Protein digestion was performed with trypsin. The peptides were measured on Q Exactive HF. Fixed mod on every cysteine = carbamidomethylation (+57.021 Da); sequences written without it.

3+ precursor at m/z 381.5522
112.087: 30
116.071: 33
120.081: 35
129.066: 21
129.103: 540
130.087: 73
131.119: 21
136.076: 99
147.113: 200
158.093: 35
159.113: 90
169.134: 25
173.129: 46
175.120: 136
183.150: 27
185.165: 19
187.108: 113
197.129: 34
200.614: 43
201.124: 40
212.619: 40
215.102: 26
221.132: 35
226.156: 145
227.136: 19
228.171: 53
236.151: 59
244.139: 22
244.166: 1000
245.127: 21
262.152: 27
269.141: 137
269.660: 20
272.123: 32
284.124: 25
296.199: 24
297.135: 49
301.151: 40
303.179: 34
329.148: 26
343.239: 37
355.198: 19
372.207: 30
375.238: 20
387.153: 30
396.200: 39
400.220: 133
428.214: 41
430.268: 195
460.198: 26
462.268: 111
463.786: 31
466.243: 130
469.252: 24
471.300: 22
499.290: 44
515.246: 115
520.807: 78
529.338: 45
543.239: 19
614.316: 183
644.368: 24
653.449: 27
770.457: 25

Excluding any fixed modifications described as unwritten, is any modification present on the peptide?
Negative.

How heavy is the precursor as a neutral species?
Mass (neutral) 1141.635 Da, computed as (m/z − 1.00728) × 3.

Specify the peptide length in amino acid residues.
Residue count: 11.

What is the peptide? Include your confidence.
VKGDVDVSVPK (99%)

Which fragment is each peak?
y(1)	147.11
y(2)	244.17
y(3)	343.24
y(4)	430.27
y(5)	529.34
y(6)	644.37
b(2)	228.17
b(4)	400.22
b(4)++	200.61
b(5)	499.29
b(6)	614.32
y(1)-H2O	129.10
y(1)-NH3	130.09
y(2)-H2O	226.16
int(VS-CO)	159.11
int(VP-CO)	169.13
int(VS)	187.11
int(VP)	197.13
int(DV)	215.10
int(GDV)	272.12
int(KGD)	301.15
int(GDVD)	387.15